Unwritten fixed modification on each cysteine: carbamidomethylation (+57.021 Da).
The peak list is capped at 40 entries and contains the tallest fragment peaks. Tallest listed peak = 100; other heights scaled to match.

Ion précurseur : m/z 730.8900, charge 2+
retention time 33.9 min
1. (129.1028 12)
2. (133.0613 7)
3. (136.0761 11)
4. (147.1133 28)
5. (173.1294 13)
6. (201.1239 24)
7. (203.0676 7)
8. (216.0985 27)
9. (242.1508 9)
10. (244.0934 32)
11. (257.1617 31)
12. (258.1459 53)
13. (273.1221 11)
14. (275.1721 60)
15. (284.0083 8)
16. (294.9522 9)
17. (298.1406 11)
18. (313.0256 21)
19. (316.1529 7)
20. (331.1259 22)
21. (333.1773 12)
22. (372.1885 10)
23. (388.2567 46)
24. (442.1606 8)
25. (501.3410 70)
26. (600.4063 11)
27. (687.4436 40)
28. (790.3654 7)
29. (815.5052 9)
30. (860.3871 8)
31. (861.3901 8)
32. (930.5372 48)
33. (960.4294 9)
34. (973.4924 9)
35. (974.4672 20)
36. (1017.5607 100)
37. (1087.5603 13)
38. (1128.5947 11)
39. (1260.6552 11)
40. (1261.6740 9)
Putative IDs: {"LSDQSDQSVLIQK": "almost certain"}
Mods: none | Formula: C61H105N17O24 | Theoretical neutral mass: 1459.7518 Da | Explained intensity: 80% | Protein match: Importin-7 (IPO7, O95373) | Location: 189-201 | Organism: Homo sapiens | Neutral mass: 1459.765 Da | Residues whose order the peaks leave open: L1-S2
Marked peaks: y1-H2O = 129.10, y1 = 147.11, a2 = 173.13, b2 = 201.12, internal SD = 203.07, internal QS = 216.10, internal IQ = 242.15, internal DQ = 244.09, y2-H2O = 257.16, y2-NH3 = 258.15, y2 = 275.17, b3-H2O = 298.14, b3 = 316.15, internal SDQ = 331.13, y3 = 388.26, y4 = 501.34, y5 = 600.41, y6 = 687.44, y7 = 815.51, y8 = 930.54, b9 = 960.43, y9 = 1017.56, y10-NH3 = 1128.59, y11 = 1260.66

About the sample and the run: This sample is of Homo sapiens origin. Fragmentation was carried out by HCD.